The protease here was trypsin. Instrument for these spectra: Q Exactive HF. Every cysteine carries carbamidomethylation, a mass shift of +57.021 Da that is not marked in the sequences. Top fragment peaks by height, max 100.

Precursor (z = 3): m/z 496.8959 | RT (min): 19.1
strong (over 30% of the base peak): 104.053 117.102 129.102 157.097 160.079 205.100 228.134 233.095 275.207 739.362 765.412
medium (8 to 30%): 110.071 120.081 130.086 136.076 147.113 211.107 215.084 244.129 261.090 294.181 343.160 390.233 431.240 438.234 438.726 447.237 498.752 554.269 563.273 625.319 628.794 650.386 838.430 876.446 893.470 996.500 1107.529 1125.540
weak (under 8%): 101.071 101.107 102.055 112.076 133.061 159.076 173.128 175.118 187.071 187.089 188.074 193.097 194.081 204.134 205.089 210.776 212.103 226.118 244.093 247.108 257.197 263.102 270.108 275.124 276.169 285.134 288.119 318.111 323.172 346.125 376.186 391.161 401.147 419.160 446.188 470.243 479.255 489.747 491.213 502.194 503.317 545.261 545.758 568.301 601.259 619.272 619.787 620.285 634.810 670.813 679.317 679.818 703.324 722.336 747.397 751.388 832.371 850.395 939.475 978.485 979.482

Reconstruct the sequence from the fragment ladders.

The neutral mass of the precursor (m/z 496.8959, 3+) is 1487.666 Da.

y ions: C-terminus first, starting mass water plus a proton (19.018):
y1 147.113: +128.095 = K
y2 294.181: +147.068 = F
y3 431.240: +137.059 = H
y4 568.301: +137.061 = H
y5 625.319: +57.018 = G
y6 739.362: +114.043 = N
y7 838.430: +99.068 = V
y8 939.475: +101.045 = T
y9 996.500: +57.025 = G
y10 1125.540: +129.040 = E
Beyond the last y ion, up to the whole peptide (MH+): 363.13 = an open gap

Sequence with mass gaps: [363.13]EGTVNGHHFK.

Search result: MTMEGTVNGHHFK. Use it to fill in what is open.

The gap of 363.13 is MTM, calculated 363.129.
The whole peptide comes to 1487.665 Da, against 1487.666 measured.

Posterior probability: 99%
Peak assignments: imm. K (101.107) | imm. E (102.055) | imm. M (104.053) | imm. H (110.071) | imm. F (120.081) | y1-H2O (129.102) | y1-NH3 (130.086) | y1 (147.113) | int. GT (159.076) | int. EG (187.071) | a2 (205.100) | b2-H2O (215.084) | b2 (233.095) | int. ME (261.090) | int. EGT-H2O (270.108) | int. HH (275.124) | y2-H2O (276.169) | int. HF (285.134) | int. EGT (288.119) | y2 (294.181) | int. MEG (318.111) | b3-H2O (346.125) | int. TMEG (419.160) | y3 (431.240) | int. NGHH (446.188) | y8++ (470.243) | y9-H2O++ (489.747) | y9++ (498.752) | y10-H2O++ (554.269) | y10++ (563.273) | y4 (568.301) | y11-H2O++ (619.787) | y11-NH3++ (620.285) | y5 (625.319) | y11++ (628.794) | y12++ (679.317) | y12++ 13C (679.818) | y6-NH3 (722.336) | y6 (739.362) | y7 (838.430) | y8 (939.475) | y9-H2O (978.485) | y9 (996.500) | y10-H2O (1107.529) | y10 (1125.540)